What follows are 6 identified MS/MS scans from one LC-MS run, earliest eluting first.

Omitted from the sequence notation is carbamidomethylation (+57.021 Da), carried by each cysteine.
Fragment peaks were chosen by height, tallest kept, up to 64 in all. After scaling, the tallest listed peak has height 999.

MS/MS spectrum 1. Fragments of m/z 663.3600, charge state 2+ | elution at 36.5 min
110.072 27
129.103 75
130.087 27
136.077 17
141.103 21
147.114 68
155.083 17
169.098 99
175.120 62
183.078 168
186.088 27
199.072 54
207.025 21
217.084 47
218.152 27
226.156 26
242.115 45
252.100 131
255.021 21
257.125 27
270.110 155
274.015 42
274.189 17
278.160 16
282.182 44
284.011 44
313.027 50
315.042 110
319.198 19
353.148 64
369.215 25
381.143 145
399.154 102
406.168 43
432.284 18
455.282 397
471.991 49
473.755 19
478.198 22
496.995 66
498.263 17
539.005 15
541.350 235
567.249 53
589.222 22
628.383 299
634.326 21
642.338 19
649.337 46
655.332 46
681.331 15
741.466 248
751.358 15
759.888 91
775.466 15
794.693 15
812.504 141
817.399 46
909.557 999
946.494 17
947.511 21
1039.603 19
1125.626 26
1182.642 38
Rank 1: [+42.0106]-TGSEPALSPAVVR
Match probability: 0.99
Other candidates: -
Cleavages seen: 8 of 12
What each peak is: 909.557 y_9, 455.282 y_9^2, 628.383 y_6, 741.466 y_7, 541.350 y_5, 183.078 b_2-H2O, 270.110 b_3-H2O, 812.504 y_8, 399.154 b_4-H2O, 169.098 int(PA), 175.120 y_1, 199.072 int(SE-H2O), 567.249 b_6-H2O, 217.084 int(SE), 282.182 int(PAL), 1125.626 y_11, 369.215 int(PALS), 141.103 int(PA-CO), 274.189 y_2

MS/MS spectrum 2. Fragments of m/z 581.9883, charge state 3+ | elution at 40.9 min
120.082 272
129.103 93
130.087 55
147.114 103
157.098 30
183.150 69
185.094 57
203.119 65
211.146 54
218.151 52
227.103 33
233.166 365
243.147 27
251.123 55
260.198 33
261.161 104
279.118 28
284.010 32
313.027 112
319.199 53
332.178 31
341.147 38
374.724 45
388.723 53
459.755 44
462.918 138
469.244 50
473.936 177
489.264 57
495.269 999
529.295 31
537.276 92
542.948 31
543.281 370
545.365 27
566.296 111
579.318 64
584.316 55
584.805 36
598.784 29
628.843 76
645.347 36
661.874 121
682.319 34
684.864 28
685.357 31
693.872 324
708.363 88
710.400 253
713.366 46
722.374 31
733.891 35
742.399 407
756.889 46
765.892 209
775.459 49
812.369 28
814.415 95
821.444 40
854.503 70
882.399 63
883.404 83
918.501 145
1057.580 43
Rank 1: FLPPENKPLETAM[+15.9949]LK
Match probability: 0.99
Other candidates: -
Cleavages seen: 10 of 14
What each peak is: 495.269 y_13^3, 742.399 y_13^2, 233.166 a_2, 693.872 y_12^2, 120.082 imm F, 710.400 y_13-CH4SO^2, 918.501 y_8, 462.918 y_12^3, 661.874 y_12-CH4SO^2, 566.296 b_5-H2O, 261.161 b_2, 147.114 y_1, 129.103 y_1-H2O, 708.363 y_6, 854.503 y_8-CH4SO, 579.318 y_5, 130.087 y_1-NH3, 584.316 b_5, 469.244 int(PENK), 459.755 y_8^2, 821.444 y_7, 341.147 int(PEN), 645.347 y_11^2, 733.891 y_13-NH3^2, 260.198 y_2, 685.357 y_12-NH3^2, 684.864 y_12-H2O^2

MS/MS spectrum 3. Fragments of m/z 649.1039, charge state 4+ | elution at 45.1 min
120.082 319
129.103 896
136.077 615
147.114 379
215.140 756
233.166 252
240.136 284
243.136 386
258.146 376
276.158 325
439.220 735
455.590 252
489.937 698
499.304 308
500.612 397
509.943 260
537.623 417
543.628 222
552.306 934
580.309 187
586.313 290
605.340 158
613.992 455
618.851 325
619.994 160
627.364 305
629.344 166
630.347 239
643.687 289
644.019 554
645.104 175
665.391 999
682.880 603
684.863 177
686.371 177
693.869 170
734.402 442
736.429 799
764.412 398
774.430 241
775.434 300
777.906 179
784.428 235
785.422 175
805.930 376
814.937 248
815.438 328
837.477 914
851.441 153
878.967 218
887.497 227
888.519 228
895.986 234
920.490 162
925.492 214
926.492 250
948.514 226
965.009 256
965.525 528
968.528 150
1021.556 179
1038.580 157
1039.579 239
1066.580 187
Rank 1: LEKTWTALRHQYTQTAILYEK
Match probability: 0.99
Other candidates: -
Cleavages seen: 13 of 20
What each peak is: 665.391 y_5, 552.306 y_4, 837.477 y_7, 129.103 y_1-H2O, 736.429 y_6, 215.140 a_2, 439.220 y_3, 136.077 imm Y, 682.880 b_11^2, 764.412 b_12^2, 243.136 b_2, 147.114 y_1, 258.146 y_2-H2O, 805.930 b_13-H2O^2, 815.438 b_13^2 isotope, 276.158 y_2, 618.851 b_10^2, 586.313 b_14^3, 509.943 b_12^3, 965.009 b_16^2, 455.590 b_11^3, 814.937 b_13^2, 784.428 y_19^3, 948.514 y_8-NH3, 543.628 b_13^3, 878.967 b_14^2, 1066.580 y_9, 1021.556 b_17^2, 920.490 b_15-H2O^2, 619.994 b_15^3, 968.528 y_16^2

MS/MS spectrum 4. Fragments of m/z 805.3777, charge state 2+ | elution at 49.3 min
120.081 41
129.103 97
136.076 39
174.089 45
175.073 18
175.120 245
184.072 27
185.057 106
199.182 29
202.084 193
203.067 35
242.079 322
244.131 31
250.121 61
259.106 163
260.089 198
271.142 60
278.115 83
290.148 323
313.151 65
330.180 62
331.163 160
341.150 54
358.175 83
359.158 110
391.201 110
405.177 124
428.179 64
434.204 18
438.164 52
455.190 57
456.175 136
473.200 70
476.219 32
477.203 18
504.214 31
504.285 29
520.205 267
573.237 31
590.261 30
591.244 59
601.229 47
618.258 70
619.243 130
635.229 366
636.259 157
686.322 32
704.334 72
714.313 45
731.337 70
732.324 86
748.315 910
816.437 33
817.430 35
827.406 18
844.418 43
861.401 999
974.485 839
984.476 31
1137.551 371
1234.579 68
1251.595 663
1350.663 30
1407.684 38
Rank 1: N[+0.9840]SGVNYLILDDDDR
Match probability: 0.99
Other candidates: -
Cleavages seen: 12 of 13
What each peak is: 861.401 y_7, 748.315 y_6, 974.485 y_8, 1251.595 y_10, 1137.551 y_9, 635.229 y_5, 290.148 y_2, 242.079 b_3-H2O, 520.205 y_4, 175.120 y_1, 260.089 b_3, 331.163 a_4, 456.175 b_5-NH3, 619.243 b_6-NH3, 405.177 y_3, 359.158 b_4, 391.201 int(NYL), 185.057 b_2-H2O, 732.324 b_7-NH3, 358.175 int(SGVN), 278.115 int(NY), 473.200 b_5, 618.258 b_6-H2O, 731.337 b_7-H2O, 250.121 int(NY-CO), 271.142 int(GVN), 455.190 b_5-H2O, 341.150 b_4-H2O, 844.418 b_8-H2O, 136.076 imm Y, 1407.684 y_12, 203.067 b_2, 244.131 int(SGV), 1350.663 y_11, 504.285 int(NYLI), 434.204 int(GVNY), 175.073 a_2

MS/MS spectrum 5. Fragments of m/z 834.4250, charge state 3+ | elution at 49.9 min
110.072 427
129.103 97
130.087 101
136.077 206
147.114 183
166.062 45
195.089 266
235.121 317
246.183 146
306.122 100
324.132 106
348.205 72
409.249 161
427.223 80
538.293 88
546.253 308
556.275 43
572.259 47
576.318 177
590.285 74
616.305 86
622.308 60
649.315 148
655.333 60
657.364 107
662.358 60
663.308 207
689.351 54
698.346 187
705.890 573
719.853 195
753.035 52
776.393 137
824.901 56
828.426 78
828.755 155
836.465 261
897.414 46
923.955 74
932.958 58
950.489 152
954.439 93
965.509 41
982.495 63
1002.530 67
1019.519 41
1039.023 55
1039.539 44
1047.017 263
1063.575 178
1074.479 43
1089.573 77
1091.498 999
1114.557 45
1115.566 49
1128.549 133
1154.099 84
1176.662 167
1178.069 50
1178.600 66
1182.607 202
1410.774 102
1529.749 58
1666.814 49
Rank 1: HGETFTFRDPHLLDPTVEYVK
Match probability: 0.99
Other candidates: -
Cleavages seen: 15 of 20
What each peak is: 1091.498 b_9, 705.890 y_12^2, 110.072 imm H, 235.121 int(PH), 546.253 b_9^2, 195.089 b_2, 1047.017 b_18^2, 663.308 b_11^2, 136.077 imm Y, 1182.607 y_20^2, 719.853 b_12^2, 147.114 y_1, 1063.575 y_9, 576.318 int(PHLLD), 1176.662 y_10, 409.249 y_3, 828.755 prec-NH3^3, 950.489 y_8, 246.183 y_2, 776.393 b_13^2, 1128.549 b_19^2, 657.364 y_11^2, 324.132 b_3, 1410.774 y_12, 130.087 y_1-NH3, 306.122 b_3-H2O, 129.103 y_1-H2O, 538.293 y_4, 1154.099 y_19^2, 427.223 int(LDPT), 828.426 prec-H2O^3, 1089.573 y_18^2, 923.955 b_16-H2O^2, 590.285 int(PTVEY), 348.205 int(PHL), 982.495 b_17^2, 932.958 b_16^2, 824.901 b_14-H2O^2, 689.351 int(PTVEYV), 1666.814 b_14, 1074.479 b_9-NH3, 965.509 y_16^2

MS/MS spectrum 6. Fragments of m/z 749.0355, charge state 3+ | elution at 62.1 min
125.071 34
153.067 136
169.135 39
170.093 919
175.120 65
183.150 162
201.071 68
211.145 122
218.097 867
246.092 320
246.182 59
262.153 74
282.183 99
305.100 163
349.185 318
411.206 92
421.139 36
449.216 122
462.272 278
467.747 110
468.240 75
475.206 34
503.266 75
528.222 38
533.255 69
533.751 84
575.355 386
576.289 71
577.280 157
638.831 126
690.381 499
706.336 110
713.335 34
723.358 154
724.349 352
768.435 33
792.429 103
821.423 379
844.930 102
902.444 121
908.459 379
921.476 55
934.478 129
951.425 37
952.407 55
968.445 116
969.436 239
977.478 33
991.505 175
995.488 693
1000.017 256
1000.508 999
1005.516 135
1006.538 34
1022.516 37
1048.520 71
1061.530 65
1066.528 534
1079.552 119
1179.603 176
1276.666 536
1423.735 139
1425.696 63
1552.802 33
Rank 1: NMPVN[+0.9840]HQFPLASSMDLLSSR
Match probability: 0.95
Other candidates: -
Cleavages seen: 16 of 19
What each peak is: 1000.508 y_18^2, 218.097 a_2, 995.488 y_9, 1276.666 y_12, 1066.528 y_10, 690.381 y_6, 575.355 y_5, 821.423 y_7, 908.459 y_8, 724.349 int(PVN[+0.9840]HQF), 246.092 b_2, 349.185 y_3, 462.272 y_4, 969.436 b_8, 1179.603 y_11, 991.505 y_18-H2O^2, 183.150 int(PL-CO), 577.280 int(PVN[+0.9840]HQ), 1423.735 y_13, 638.831 y_12^2, 449.216 int(PVN[+0.9840]H), 211.145 int(PL), 902.444 y_16^2, 844.930 y_15^2, 282.183 int(PLA), 533.751 b_9^2, 262.153 y_2, 1048.520 y_10-H2O, 175.120 y_1, 952.407 b_8-NH3, 528.222 int(N[+0.9840]HQF), 951.425 b_8-H2O, 421.139 int(SSMD), 977.478 y_9-H2O

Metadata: The sample was obtained from Homo sapiens. The proteins had been digested by trypsin. Dissociation method: HCD.